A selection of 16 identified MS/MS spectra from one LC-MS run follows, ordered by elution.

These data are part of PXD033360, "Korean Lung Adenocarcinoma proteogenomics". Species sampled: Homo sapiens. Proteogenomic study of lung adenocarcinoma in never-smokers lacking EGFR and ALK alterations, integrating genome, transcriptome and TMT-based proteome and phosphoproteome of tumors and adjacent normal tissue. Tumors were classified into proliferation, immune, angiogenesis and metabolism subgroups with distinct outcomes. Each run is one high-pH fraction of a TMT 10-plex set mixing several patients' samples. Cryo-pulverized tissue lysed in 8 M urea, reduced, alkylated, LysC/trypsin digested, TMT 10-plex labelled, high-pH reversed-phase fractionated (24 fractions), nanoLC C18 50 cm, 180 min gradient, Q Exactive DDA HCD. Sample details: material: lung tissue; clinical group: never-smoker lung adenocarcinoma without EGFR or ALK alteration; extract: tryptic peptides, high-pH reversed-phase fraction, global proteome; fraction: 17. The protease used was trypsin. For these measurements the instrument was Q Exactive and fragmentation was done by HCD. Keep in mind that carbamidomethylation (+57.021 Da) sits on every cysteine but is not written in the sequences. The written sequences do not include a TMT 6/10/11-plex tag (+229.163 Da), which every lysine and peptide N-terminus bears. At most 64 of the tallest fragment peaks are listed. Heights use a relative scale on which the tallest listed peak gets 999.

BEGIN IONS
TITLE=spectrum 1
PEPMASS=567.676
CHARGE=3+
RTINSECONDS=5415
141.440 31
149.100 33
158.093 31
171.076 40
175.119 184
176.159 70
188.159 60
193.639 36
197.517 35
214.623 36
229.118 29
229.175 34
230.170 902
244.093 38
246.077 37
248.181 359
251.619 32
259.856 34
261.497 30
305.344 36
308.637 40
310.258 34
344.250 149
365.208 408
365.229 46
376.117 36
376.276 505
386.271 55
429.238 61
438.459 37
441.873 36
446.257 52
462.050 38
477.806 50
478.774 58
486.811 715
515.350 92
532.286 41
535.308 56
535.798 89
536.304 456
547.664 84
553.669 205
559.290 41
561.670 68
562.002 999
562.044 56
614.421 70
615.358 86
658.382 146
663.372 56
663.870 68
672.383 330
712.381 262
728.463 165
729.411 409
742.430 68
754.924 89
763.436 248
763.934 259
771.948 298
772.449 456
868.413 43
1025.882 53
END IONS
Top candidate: RVEDQVNVRK
Assignment confidence: 0.95
Monoisotopic mass: 1700.0099 Da; Protein match: Spectrin beta chain, erythrocytic (SPTB, P11277); Neutral mass: 1700.006 Da
Fragment assignments:
193.64 → b1 2+
229.12 → int VE
230.17 → intact tag
244.09 → int DQ
365.21 → b4 2+
376.28 → y1
386.27 → b1
429.24 → b5 2+
478.77 → b6 2+
486.81 → y6 2+
515.35 → y2-NH3
535.80 → b7 2+
561.67 → p-H2O 3+
562.00 → p-NH3 3+
614.42 → y3-NH3
658.38 → y9 2+
663.37 → b9 2+
663.87 → b9 2+ M+1
712.38 → b4-NH3
728.46 → y4-NH3
729.41 → b4

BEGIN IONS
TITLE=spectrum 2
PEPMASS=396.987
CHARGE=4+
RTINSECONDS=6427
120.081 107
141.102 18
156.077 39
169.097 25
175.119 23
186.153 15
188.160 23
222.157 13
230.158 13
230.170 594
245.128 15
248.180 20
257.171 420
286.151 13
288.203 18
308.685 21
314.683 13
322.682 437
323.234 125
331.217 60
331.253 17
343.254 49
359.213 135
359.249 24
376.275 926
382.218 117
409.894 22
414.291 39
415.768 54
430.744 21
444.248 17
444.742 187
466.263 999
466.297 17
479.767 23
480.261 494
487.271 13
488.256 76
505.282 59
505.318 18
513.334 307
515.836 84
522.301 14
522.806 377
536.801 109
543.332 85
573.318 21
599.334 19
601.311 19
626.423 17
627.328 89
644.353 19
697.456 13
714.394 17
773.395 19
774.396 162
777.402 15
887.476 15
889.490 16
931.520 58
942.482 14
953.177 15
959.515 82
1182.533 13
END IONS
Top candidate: EERFPAIHK
Assignment confidence: 0.99
Monoisotopic mass: 1583.9190 Da; Protein match: Endoplasmic reticulum lectin 1 (ERLEC1, Q96DZ1); Neutral mass: 1583.919 Da
Fragment assignments:
120.08 → F immonium
141.10 → int PA-CO
169.10 → int PA
230.17 → intact tag
245.13 → int FP
257.17 → y2 2+
286.15 → int ER
322.68 → b3 2+
331.22 → a1
359.21 → b1
359.25 → y1-NH3
376.28 → y1
444.74 → b5 2+
480.26 → b6 2+
488.26 → b2
513.33 → y2
536.80 → b7 2+
626.42 → y3
627.33 → b3-NH3
644.35 → b3
697.46 → y4
774.40 → b4-NH3
931.52 → a6
942.48 → b6-NH3
959.52 → b6

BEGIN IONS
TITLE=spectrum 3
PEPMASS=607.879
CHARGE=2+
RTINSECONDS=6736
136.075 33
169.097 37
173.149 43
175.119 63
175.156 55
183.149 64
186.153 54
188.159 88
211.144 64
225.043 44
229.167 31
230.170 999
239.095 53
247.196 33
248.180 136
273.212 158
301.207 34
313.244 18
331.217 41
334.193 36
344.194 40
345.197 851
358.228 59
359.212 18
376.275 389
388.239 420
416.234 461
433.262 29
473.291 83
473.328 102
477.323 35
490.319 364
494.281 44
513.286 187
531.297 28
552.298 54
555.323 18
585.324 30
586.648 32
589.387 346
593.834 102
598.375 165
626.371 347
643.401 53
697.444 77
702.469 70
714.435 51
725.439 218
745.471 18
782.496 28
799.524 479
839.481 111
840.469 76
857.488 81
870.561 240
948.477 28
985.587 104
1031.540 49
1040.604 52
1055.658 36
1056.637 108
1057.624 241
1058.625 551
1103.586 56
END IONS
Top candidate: DAPIVNK
Assignment confidence: 0.99
Monoisotopic mass: 1213.7436 Da; Protein match: Fibronectin (FN1, P02751); Neutral mass: 1213.743 Da
Fragment assignments:
169.10 → int AP
183.15 → int PI-CO
211.14 → int PI
230.17 → intact tag
345.20 → b1
376.28 → y1
388.24 → a2
416.23 → b2
473.29 → y2-NH3
490.32 → y2
513.29 → b3
589.39 → y3
598.38 → a4
626.37 → b4
697.44 → a5
702.47 → y4
725.44 → b5
782.50 → y5-NH3
799.52 → y5
839.48 → b6
870.56 → y6

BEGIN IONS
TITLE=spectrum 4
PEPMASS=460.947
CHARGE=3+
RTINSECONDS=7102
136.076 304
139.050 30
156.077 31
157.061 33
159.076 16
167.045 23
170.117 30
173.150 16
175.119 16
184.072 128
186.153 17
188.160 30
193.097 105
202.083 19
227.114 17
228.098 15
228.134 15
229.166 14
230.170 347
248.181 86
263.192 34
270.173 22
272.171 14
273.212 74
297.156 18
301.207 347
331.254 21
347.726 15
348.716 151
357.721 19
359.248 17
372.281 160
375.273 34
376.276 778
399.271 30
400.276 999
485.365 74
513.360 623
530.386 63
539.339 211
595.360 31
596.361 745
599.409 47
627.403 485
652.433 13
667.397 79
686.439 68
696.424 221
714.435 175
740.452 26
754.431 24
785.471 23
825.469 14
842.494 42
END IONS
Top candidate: AVINSAGYK
Assignment confidence: 0.99
Monoisotopic mass: 1379.8178 Da; Protein match: Protein Niban 2 (NIBAN2, Q96TA1); Neutral mass: 1379.819 Da
Fragment assignments:
136.08 → Y immonium
159.08 → int SA
184.07 → int NS-H2O
202.08 → int NS
228.13 → int IN
230.17 → intact tag
270.17 → y2 2+
273.21 → a1
301.21 → b1
359.25 → y1-NH3
372.28 → a2
376.28 → y1
400.28 → b2
485.37 → a3
513.36 → b3
539.34 → y2
596.36 → y3
599.41 → a4
627.40 → b4
667.40 → y4
686.44 → a5
696.42 → b5-H2O
714.44 → b5
754.43 → y5
785.47 → b6
825.47 → b7-NH3
842.49 → b7

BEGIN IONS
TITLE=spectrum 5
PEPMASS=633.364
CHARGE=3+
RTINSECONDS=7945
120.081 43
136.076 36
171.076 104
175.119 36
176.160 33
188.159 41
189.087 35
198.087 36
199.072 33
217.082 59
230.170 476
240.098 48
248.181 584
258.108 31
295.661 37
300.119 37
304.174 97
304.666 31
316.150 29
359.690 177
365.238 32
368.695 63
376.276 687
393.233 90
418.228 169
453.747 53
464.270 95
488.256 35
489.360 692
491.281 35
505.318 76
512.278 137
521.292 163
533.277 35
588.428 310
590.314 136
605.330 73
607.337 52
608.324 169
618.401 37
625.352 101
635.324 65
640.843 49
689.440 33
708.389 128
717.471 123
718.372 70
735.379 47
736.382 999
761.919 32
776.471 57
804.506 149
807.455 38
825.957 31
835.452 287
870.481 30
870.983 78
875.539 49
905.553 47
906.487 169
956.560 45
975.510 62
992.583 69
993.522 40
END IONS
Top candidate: YAGSQVASTSEVLK
Assignment confidence: 0.90
Monoisotopic mass: 1897.0562 Da; Protein match: von Willebrand factor (VWF, P04275); Neutral mass: 1897.070 Da
Fragment assignments:
136.08 → Y immonium
171.08 → int ST-H2O
189.09 → int ST
199.07 → int SE-H2O
217.08 → int SE
230.17 → intact tag
316.15 → int SEV
365.24 → a1
376.28 → y1
393.23 → b1
464.27 → b2
489.36 → y2
521.29 → b3
588.43 → y3
590.31 → b4-H2O
608.32 → b4
708.39 → a5
717.47 → y4
718.37 → b5-H2O
736.38 → b5
804.51 → y5
807.46 → a6
835.45 → b6
905.55 → y6
906.49 → b7
975.51 → b8-H2O
992.58 → y7
993.52 → b8

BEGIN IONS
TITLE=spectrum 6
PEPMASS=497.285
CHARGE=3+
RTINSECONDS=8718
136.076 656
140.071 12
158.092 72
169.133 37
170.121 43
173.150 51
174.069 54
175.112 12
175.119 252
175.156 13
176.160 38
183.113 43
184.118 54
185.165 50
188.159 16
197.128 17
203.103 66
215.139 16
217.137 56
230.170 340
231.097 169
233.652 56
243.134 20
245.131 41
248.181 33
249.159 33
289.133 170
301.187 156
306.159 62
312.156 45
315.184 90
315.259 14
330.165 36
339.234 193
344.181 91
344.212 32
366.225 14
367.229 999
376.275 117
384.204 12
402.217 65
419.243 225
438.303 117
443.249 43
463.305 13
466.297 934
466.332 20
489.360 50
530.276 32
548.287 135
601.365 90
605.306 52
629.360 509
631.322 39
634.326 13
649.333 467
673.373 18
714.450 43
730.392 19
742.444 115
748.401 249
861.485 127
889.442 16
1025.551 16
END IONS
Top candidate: HVYLVTELMR
Assignment confidence: 0.99
Monoisotopic mass: 1488.8326 Da; Protein match: Ribosomal protein S6 kinase alpha-1 (RPS6KA1, Q15418); Neutral mass: 1488.833 Da
Fragment assignments:
136.08 → Y immonium
158.09 → y1-NH3
175.12 → y1
184.12 → b1 2+
203.10 → int TE-CO
215.14 → int EL-CO
217.14 → int LM-CO
230.17 → intact tag
231.10 → int TE
233.65 → b2 2+
243.13 → int EL
245.13 → int LM
289.13 → y2-NH3
306.16 → y2
312.16 → int VTE-H2O
315.18 → b3 2+
330.17 → int VTE
339.23 → a1
344.18 → int TEL
367.23 → b1
402.22 → y3-NH3
419.24 → y3
438.30 → a2
443.25 → int LVTE
466.30 → b2
530.28 → y4-H2O
548.29 → y4
601.37 → a3
629.36 → b3
631.32 → y5-H2O
649.33 → y5
714.45 → a4
730.39 → y6-H2O
742.44 → b4
748.40 → y6
861.49 → y7

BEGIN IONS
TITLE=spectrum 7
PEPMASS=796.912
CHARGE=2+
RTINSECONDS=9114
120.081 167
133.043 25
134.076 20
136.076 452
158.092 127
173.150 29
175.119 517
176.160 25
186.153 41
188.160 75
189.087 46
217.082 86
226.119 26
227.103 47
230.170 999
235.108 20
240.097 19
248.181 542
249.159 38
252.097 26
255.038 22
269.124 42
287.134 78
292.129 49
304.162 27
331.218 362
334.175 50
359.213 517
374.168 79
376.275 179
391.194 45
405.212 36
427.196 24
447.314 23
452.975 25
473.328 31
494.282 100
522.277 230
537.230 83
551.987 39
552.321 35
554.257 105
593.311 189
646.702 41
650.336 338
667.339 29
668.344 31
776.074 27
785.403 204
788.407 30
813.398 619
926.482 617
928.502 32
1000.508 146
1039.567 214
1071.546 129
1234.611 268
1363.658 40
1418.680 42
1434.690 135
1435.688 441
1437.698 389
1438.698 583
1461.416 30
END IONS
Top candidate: EYAGYLLYSER
Assignment confidence: 0.99
Monoisotopic mass: 1591.8085 Da; Protein match: Prolow-density lipoprotein receptor-related protein 1 (LRP1, Q07954); Neutral mass: 1591.809 Da
Fragment assignments:
136.08 → Y immonium
158.09 → y1-NH3
175.12 → y1
189.09 → int SE-CO
217.08 → int SE
230.17 → intact tag
235.11 → int YA
287.13 → y2-NH3
292.13 → int YAG
304.16 → y2
331.22 → a1
334.18 → y5 2+
359.21 → b1
374.17 → y3-NH3
391.19 → y3
405.21 → int AGYL
494.28 → a2
522.28 → b2
537.23 → y4-NH3
554.26 → y4
593.31 → b3
650.34 → b4
667.34 → y5
785.40 → a5
788.41 → p-NH3 2+
813.40 → b5
926.48 → b6
1000.51 → y8
1039.57 → b7
1071.55 → y9
1234.61 → y10

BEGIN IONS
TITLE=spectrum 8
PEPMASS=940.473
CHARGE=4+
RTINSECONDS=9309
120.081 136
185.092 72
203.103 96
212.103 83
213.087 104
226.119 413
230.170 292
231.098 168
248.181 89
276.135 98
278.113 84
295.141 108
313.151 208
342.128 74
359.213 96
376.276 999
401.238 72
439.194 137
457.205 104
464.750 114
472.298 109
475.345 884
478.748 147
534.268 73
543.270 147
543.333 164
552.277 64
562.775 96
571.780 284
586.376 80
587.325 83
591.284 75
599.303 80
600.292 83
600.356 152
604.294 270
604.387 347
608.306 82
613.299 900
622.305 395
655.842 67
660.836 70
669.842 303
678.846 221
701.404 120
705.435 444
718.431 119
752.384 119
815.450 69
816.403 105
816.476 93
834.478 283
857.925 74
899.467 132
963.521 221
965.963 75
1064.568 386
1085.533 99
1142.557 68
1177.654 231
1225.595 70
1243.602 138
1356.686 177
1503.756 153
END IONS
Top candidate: ELAGTM[Oxidation]DGEGTLFQTESPQSGSILTEETEVK
Assignment confidence: 0.90
Monoisotopic mass: 3757.8497 Da; Protein match: Pre-B-cell leukemia transcription factor-interacting protein 1 (PBXIP1, Q96AQ6); Neutral mass: 3757.863 Da
Fragment assignments:
120.08 → F immonium
230.17 → intact tag
295.14 → int SPQ-H2O
313.15 → int SPQ
359.21 → b1
376.28 → y1
457.21 → int PQSGS
472.30 → b2
475.35 → y2
543.33 → b3
586.38 → y3-H2O
600.36 → b4
604.39 → y3
701.40 → b5
705.44 → y4
834.48 → y5
899.47 → b7-CH4SO
963.52 → y6
1064.57 → y7
1085.53 → b9-CH4SO
1142.56 → b10-CH4SO
1177.65 → y8
1243.60 → b11-CH4SO
1356.69 → b12-CH4SO
1503.76 → b13-CH4SO

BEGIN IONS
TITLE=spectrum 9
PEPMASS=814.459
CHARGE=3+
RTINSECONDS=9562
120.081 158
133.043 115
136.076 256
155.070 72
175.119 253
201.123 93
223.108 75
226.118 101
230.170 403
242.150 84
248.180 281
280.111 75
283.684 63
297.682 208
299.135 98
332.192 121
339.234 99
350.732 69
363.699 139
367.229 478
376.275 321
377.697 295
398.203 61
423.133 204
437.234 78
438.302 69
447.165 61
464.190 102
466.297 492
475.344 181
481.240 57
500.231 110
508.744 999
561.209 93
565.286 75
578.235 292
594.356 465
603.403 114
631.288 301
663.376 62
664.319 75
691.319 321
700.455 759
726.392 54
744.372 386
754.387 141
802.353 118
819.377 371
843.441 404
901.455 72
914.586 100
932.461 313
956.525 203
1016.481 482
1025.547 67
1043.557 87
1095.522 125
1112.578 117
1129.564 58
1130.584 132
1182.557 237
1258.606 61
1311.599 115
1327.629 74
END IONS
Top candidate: DNGDLVLSSPSNVTLPQVK
Assignment confidence: 0.99
Monoisotopic mass: 2440.3579 Da; Protein match: Glucocorticoid receptor (NR3C1, P04150); Neutral mass: 2440.355 Da
Fragment assignments:
230.17 → intact tag
299.14 → int PSN
350.73 → y4 2+
376.28 → y1
398.20 → int PSNV
475.34 → y2
603.40 → y3
631.29 → b4
700.46 → y4
744.37 → b5
843.44 → b6
914.59 → y6
956.53 → b7
1025.55 → b8-H2O
1043.56 → b8
1112.58 → b9-H2O
1130.58 → b9
Further peaks fit a co-eluting peptide: HVQCFDLESYLQLNCER, 3+, precursor 814.06. Ions: y1 175.12, y3 464.19, b2 466.30, y4 578.24, b3 594.36, y5 691.32, b4 754.39, y6 819.38, b5 901.46, y7 932.46, b6 1016.48, y8 1095.52, b7 1129.56, y9 1182.56, b8 1258.61, y10 1311.60

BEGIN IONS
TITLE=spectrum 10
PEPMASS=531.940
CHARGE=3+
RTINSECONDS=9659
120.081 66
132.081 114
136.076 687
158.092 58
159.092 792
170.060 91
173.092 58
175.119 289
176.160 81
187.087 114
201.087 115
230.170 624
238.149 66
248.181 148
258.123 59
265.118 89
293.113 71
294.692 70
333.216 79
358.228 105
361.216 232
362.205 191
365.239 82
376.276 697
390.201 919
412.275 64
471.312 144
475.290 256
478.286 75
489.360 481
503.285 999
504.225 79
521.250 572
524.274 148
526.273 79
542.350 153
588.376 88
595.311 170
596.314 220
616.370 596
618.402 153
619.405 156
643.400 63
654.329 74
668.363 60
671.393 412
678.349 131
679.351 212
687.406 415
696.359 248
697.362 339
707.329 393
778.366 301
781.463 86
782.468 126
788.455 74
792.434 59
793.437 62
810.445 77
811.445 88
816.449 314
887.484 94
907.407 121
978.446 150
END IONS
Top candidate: CLIAEAWCSVR
Assignment confidence: 0.99
Monoisotopic mass: 1592.8006 Da; Protein match: V-type proton ATPase 116 kDa subunit a 3 (TCIRG1, Q13488); Neutral mass: 1592.798 Da
Fragment assignments:
158.09 → y1-NH3
159.09 → W immonium
173.09 → int AE-CO
175.12 → y1
201.09 → int AE
230.17 → intact tag
258.12 → int AW
361.22 → y3
362.21 → a1
390.20 → b1
475.29 → a2
503.29 → b2
504.23 → y4-NH3
521.25 → y4
588.38 → a3
616.37 → b3
687.41 → b4
707.33 → y5
778.37 → y6
788.46 → a5
816.45 → b5
887.48 → b6
907.41 → y7
978.45 → y8

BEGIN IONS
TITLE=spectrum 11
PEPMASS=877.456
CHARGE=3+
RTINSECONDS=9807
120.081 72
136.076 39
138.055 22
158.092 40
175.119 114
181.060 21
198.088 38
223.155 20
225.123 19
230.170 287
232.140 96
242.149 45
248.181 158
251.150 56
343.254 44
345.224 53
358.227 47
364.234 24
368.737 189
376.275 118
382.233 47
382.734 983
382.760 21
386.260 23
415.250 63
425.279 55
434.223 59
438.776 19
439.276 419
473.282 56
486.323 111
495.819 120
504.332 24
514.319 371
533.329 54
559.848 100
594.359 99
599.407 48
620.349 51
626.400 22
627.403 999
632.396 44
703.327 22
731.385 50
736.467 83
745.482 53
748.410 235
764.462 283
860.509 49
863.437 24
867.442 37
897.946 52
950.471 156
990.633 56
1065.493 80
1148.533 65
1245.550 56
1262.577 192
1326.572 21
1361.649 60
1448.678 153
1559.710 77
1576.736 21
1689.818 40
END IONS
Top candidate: QGVLHLLQSVNM[Oxidation]DSDQFQLGR
Assignment confidence: 0.99
Monoisotopic mass: 2629.3485 Da; Protein match: Unconventional myosin-Ie (MYO1E, Q12965); Neutral mass: 2629.346 Da
Fragment assignments:
120.08 → F immonium
158.09 → y1-NH3
175.12 → y1
223.16 → int LH-CO
230.17 → intact tag
232.14 → y2
242.15 → int LQ
251.15 → int LH
345.22 → y3
358.23 → b1
364.23 → int LHL
382.73 → b5 2+
415.25 → b2
439.28 → b6 2+
473.28 → y4
486.32 → a3
495.82 → b7 2+
514.32 → b3
559.85 → b8 2+
594.36 → b9-H2O 2+
599.41 → a4
620.35 → y5
627.40 → b4
731.39 → y6-NH3
736.47 → a5
748.41 → y6
764.46 → b5
863.44 → y7
950.47 → y8
990.63 → b7
1065.49 → y9
1148.53 → y10-CH4SO
1262.58 → y11-CH4SO
1326.57 → y11
1361.65 → y12-CH4SO
1448.68 → y13-CH4SO
1576.74 → y14-CH4SO
1689.82 → y15-CH4SO

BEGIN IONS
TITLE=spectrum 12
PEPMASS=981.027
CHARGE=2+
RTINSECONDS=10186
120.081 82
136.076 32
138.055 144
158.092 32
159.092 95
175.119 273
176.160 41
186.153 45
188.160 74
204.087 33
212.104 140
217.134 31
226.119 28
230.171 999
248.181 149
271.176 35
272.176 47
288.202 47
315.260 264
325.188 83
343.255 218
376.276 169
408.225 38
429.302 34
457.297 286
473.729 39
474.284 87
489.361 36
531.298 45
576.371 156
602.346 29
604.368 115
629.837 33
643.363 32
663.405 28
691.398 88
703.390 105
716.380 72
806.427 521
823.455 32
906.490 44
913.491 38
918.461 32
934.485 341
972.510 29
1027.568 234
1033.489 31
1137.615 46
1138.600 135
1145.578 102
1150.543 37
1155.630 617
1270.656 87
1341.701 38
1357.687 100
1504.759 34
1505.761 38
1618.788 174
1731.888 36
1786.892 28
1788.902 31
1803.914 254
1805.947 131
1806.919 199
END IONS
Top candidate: LNFSDQPNLTQWIR
Assignment confidence: 0.99
Monoisotopic mass: 1960.0370 Da; Protein match: E3 ubiquitin-protein ligase UBR2 (UBR2, Q8IWV8); Neutral mass: 1960.039 Da
Fragment assignments:
120.08 → F immonium
158.09 → y1-NH3
159.09 → W immonium
175.12 → y1
212.10 → int PN
226.12 → int QP
230.17 → intact tag
271.18 → y2-NH3
288.20 → y2
315.26 → a1
325.19 → int PNL
343.26 → b1
429.30 → a2
457.30 → b2
474.28 → y3
576.37 → a3
602.35 → y4
604.37 → b3
663.41 → a4
691.40 → b4
703.39 → y5
806.43 → b5
906.49 → a6
913.49 → y7-NH3
934.49 → b6
972.51 → p-NH3 2+
1027.57 → y8
1137.62 → y9-H2O
1138.60 → y9-NH3
1145.58 → b8
1155.63 → y9
1270.66 → y10
1341.70 → b10-H2O
1357.69 → y11
1504.76 → y12
1505.76 → y12 M+1
1618.79 → y13

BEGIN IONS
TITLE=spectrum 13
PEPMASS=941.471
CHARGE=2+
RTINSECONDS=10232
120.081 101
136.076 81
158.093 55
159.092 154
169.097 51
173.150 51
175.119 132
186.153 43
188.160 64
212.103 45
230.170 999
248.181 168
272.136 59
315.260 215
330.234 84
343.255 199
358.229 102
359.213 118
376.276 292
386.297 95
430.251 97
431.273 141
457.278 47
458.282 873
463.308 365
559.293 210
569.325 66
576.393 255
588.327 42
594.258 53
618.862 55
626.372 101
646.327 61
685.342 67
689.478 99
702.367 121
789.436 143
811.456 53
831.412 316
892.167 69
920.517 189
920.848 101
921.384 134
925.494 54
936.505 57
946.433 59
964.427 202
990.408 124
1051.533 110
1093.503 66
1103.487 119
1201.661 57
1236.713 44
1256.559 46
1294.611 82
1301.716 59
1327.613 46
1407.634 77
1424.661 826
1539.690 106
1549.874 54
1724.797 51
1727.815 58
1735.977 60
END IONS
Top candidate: IDPAYFDENWLNR
Assignment confidence: 0.99
Monoisotopic mass: 1880.9260 Da; Protein match: Protein Hook homolog 3 (HOOK3, Q86VS8); Neutral mass: 1880.927 Da
Fragment assignments:
120.08 → F immonium
136.08 → Y immonium
158.09 → y1-NH3
159.09 → W immonium
169.10 → int PA
175.12 → y1
230.17 → intact tag
272.14 → y2-NH3
315.26 → a1
343.26 → b1
458.28 → b2
588.33 → y4
594.26 → int PAYFD
626.37 → b4
685.34 → y5-NH3
702.37 → y5
789.44 → b5
831.41 → y6
936.51 → b6
946.43 → y7
1051.53 → b7
1093.50 → y8
1294.61 → b9
1327.61 → y10
1407.63 → y11-NH3
1424.66 → y11
1539.69 → y12

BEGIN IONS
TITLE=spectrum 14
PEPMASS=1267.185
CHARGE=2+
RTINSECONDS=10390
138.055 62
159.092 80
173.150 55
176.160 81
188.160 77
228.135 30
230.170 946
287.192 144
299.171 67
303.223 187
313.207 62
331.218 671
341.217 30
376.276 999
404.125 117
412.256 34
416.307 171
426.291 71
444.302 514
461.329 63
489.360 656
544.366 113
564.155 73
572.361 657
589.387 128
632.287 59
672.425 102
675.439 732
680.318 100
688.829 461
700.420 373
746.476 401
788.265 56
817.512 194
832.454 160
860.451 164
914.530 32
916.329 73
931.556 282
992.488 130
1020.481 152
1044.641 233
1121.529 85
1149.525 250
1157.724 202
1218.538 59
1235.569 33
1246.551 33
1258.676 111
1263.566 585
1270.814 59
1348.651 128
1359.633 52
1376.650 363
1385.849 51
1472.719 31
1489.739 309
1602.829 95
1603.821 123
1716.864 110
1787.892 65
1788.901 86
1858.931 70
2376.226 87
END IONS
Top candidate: TIQQCCENILLNAAWLK
Assignment confidence: 0.99
Monoisotopic mass: 2532.3598 Da; Protein match: Puromycin-sensitive aminopeptidase (NPEPPS, P55786); Neutral mass: 2532.355 Da
Fragment assignments:
159.09 → W immonium
228.14 → int NI
230.17 → intact tag
299.17 → int LNA
303.22 → a1
331.22 → b1
341.22 → int NIL
376.28 → y1
404.13 → int CEN
412.26 → int LLNA
416.31 → a2
426.29 → b2-H2O
444.30 → b2
489.36 → y2
544.37 → a3
564.16 → int CCEN
572.36 → b3
672.43 → a4
675.44 → y3
700.42 → b4
746.48 → y4
817.51 → y5
832.45 → a5
860.45 → b5
914.53 → y6-NH3
931.56 → y6
992.49 → a6
1020.48 → b6
1044.64 → y7
1121.53 → a7
1149.53 → b7
1157.72 → y8
1235.57 → a8
1246.55 → b8-NH3
1258.68 → p-NH3 2+
1263.57 → b8
1270.81 → y9
1348.65 → a9
1359.63 → b9-NH3
1376.65 → b9
1472.72 → b10-NH3
1489.74 → b10
1602.83 → b11
1603.82 → b11 M+1
1716.86 → b12
1787.89 → b13
1788.90 → b13 M+1
1858.93 → b14

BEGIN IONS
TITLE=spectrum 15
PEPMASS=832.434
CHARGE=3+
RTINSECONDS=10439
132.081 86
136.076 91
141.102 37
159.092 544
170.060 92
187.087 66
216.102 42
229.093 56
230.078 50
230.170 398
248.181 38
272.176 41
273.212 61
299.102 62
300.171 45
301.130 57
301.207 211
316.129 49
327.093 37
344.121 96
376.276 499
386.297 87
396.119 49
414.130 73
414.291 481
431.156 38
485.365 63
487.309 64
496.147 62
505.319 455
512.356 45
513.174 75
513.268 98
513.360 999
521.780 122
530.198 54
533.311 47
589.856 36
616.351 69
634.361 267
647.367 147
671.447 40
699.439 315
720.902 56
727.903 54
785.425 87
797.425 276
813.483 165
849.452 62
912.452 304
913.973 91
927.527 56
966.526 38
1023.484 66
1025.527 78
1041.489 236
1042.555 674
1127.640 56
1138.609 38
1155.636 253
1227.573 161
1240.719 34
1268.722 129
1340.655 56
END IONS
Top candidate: AIVWNNDLLWEDYEEK
Assignment confidence: 0.99
Monoisotopic mass: 2494.2786 Da; Protein match: Bridging integrator 2 (BIN2, Q9UBW5); Neutral mass: 2494.280 Da
Fragment assignments:
136.08 → Y immonium
159.09 → W immonium
229.09 → int NN
230.08 → int ND
230.17 → intact tag
272.18 → int LW-CO
273.21 → a1
300.17 → int LW
301.13 → int WN
301.21 → b1
316.13 → int WE
344.12 → int NND
376.28 → y1
386.30 → a2
414.29 → b2
431.16 → int WED
485.37 → a3
487.31 → y2-H2O
505.32 → y2
513.36 → b3
530.20 → int WNND
616.35 → y3-H2O
634.36 → y3
671.45 → a4
699.44 → b4
797.43 → y4
813.48 → b5
912.45 → y5
927.53 → b6
1023.48 → y6-H2O
1025.53 → b7-NH3
1041.49 → y6
1042.56 → b7
1127.64 → a8
1138.61 → b8-NH3
1155.64 → b8
1227.57 → y7
1240.72 → a9
1268.72 → b9
1340.66 → y8

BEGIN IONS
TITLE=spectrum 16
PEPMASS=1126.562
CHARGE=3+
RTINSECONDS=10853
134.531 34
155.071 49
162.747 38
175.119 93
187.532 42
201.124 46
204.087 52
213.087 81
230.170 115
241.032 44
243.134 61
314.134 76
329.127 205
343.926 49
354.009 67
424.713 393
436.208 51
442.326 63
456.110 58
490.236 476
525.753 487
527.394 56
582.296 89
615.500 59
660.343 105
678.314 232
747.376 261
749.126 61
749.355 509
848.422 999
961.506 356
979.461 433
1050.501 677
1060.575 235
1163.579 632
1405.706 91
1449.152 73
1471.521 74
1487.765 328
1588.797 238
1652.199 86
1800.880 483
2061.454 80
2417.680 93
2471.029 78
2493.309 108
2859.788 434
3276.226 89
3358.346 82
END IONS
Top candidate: MGMEAVMALLEATPDTPACVVTLSGNQSVR
Assignment confidence: 0.99
Monoisotopic mass: 3376.6702 Da; Protein match: ATP-dependent 6-phosphofructokinase, liver type (PFKL, P17858); Neutral mass: 3376.664 Da
Fragment assignments:
175.12 → y1
201.12 → int VT
213.09 → int PD
230.17 → intact tag
243.13 → int LE
314.13 → int TPD
329.13 → int PAC
660.34 → y6
678.31 → b4
747.38 → y7
749.36 → b5
848.42 → b6
961.51 → y9
979.46 → b7
1050.50 → b8
1060.58 → y10
1163.58 → b9
1405.71 → b11
1487.77 → y14
1588.80 → y15
1800.88 → y17